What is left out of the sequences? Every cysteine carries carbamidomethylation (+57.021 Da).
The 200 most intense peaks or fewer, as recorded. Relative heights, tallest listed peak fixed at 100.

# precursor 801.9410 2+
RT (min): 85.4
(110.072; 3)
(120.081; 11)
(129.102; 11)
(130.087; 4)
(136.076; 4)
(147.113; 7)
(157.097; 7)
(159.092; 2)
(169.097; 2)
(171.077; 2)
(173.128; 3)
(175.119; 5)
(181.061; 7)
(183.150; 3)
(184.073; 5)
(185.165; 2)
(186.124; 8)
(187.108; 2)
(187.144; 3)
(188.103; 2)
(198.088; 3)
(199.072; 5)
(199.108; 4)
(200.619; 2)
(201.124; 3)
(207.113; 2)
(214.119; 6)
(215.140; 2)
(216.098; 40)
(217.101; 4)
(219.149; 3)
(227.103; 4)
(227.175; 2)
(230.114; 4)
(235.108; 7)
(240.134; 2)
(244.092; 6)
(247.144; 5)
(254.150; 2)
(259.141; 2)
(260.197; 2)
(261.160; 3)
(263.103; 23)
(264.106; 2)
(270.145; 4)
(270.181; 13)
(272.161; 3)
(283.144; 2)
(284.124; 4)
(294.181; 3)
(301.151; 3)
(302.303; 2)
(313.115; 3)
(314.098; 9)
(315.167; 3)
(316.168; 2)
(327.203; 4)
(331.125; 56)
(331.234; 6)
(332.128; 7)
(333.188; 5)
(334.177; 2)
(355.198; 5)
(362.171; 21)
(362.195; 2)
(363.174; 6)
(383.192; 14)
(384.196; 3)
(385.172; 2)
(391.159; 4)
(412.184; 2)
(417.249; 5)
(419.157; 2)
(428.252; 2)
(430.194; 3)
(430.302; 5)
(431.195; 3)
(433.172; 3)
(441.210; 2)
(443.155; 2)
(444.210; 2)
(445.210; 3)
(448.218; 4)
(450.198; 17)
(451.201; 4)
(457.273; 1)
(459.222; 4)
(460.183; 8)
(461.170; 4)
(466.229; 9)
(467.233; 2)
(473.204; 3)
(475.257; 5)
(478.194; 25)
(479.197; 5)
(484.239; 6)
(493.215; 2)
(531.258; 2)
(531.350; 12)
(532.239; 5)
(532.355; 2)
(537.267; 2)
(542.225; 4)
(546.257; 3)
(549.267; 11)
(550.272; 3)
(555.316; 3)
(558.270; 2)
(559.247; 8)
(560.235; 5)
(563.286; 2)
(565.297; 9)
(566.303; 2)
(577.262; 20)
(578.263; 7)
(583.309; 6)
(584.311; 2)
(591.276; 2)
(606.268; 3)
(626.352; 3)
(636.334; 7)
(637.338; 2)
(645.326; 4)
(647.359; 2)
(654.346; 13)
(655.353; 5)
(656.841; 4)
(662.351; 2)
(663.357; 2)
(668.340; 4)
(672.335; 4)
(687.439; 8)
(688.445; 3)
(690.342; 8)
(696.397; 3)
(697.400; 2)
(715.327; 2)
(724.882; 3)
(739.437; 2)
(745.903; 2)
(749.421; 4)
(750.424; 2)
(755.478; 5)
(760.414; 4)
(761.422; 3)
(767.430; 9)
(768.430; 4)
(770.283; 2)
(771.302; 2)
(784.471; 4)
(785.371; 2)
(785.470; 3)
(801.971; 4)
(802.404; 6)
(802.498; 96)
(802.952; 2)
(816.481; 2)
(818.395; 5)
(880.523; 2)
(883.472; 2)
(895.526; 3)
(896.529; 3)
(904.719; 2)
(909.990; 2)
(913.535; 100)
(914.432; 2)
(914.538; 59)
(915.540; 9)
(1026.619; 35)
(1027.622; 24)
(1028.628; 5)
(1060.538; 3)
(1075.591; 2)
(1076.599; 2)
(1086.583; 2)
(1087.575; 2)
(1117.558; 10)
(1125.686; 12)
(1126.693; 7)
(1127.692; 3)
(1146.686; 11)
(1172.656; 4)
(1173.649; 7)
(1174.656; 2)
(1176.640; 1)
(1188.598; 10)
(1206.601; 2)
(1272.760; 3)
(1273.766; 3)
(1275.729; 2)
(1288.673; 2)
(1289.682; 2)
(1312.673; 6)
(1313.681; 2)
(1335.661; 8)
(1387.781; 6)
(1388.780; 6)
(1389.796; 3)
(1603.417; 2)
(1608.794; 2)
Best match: SQDFVIPEGVTVAIK (confidence 0.99)
Molecular formula: C73H119N17O23
Calculated mass: 1601.8665 Da
Precursor error: +0.6 ppm
Matched intensity: 60%
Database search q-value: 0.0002
From protein: Alpha-1,3-glucosyltransferase (A0A0F7SYB2)
Protein positions: 625-639
Protein's organism: Phaffia rhodozyma
Precursor neutral mass: 1601.867 Da
Residues the ladder does not order: S1-Q2, G9-V10
Fragment ions:
  147.11 y1
  260.20 y2
  331.23 y3
  430.30 y4
  531.35 y5
  687.44 y7
  816.48 y8
  913.54 y9
  457.27 y9^2+
  1026.62 y10
  1125.69 y11
  1272.76 y12
  1387.78 y13
  216.10 b2
  331.13 b3
  478.19 b4
  577.26 b5
  690.34 b6
  129.10 y1-18
  130.09 y1-17
  895.53 y9-18
  749.42 y14-18^2+
  198.09 b2-18
  199.07 b2-17
  313.12 b3-18
  314.10 b3-17
  460.18 b4-18
  461.17 b4-17
  559.25 b5-18
  560.24 b5-17
  672.34 b6-18
  188.10 a2
  450.20 a4
  549.27 a5
  662.35 a6
  157.10 int GV
  173.13 int VT-28
  199.11 int PE-28
  201.12 int VT
  219.15 int FV-28
  227.10 int PE
  235.11 int DF-28
  244.09 int QD
  247.14 int FV
  254.15 int TVA-18
  263.10 int DF
  272.16 int TVA
  284.12 int PEG
  362.17 int DFV
  383.19 int PEGV
  391.16 int QDF
  475.26 int DFVI
  484.24 int PEGVT
  583.31 int PEGVTV
  120.08 imm F
  217.10 b2 M+1
  264.11 int DF M+1
  332.13 b3 M+1
  363.17 int DFV M+1
  384.20 int PEGV M+1
  451.20 a4 M+1
  479.20 b4 M+1
  532.36 y5 M+1
  550.27 a5 M+1
  578.26 b5 M+1
  584.31 int PEGVTV M+1
  663.36 a6 M+1
  688.45 y7 M+1
  896.53 y9-18 M+1
  914.54 y9 M+1
  915.54 y9 M+2
  1027.62 y10 M+1
  1028.63 y10 M+2
  1126.69 y11 M+1
  1127.69 y11 M+2
  1273.77 y12 M+1
  1388.78 y13 M+1

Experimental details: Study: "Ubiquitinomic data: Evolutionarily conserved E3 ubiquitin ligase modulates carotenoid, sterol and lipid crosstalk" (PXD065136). The origin of the sample is Phaffia rhodozyma. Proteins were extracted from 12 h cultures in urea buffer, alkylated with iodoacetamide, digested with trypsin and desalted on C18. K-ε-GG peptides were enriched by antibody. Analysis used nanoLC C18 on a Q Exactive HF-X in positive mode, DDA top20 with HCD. Recorded for this sample: strain: CBS 6938; genotype: wild type; material: cells; time: 12 h culture; extract: K-ε-GG ubiquitin remnant peptide enrichment. Proteins were cut into peptides with trypsin. For these measurements the instrument was Q Exactive HF-X and fragmentation was done by HCD.